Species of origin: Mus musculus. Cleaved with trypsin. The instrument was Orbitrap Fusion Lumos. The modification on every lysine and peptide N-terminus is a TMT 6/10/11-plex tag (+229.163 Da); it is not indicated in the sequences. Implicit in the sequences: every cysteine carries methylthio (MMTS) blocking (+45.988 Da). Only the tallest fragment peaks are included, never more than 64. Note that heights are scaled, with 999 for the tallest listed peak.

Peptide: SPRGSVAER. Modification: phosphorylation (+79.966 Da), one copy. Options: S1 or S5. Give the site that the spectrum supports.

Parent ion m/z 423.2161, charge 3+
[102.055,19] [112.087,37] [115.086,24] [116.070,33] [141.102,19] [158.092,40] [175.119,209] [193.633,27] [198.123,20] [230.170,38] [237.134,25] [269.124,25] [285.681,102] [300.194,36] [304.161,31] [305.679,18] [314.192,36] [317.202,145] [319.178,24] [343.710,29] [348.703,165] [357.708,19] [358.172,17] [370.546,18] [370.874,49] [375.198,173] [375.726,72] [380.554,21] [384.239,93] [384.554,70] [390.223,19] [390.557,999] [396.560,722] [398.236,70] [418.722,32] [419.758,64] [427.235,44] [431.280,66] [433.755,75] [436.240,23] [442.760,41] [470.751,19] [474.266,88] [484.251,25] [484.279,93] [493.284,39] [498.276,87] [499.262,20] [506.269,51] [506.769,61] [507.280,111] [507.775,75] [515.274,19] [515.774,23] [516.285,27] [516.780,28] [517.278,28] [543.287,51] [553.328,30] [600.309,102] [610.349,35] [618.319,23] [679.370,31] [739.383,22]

The location is S5: SPRGS[Phospho]VAER. b3^2 at 285.681, b4^2 at 314.192 and b1 at 317.202 can be explained by S5 but not by S1.

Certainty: confident, 99%
Interpreted peaks: 175.119 (y1), 304.161 (y2), 375.198 (y3), 474.266 (y4), 317.202 (b1), 285.681 (b3^2), 314.192 (b4^2), 158.092 (y1-17), 358.172 (y3-17), 543.287 (y5-98), 600.309 (y6-98), 427.235 (y8-98^2), 553.328 (b3-17), 610.349 (b4-17), 305.679 (b4-17^2), 348.703 (b5-98^2), 398.236 (b6-98^2), 433.755 (b7-98^2), 498.276 (b8-98^2), 390.557 (prec-98^3), 102.055 (immonium E), 112.087 (immonium R-17), 230.170 (cleaved tag)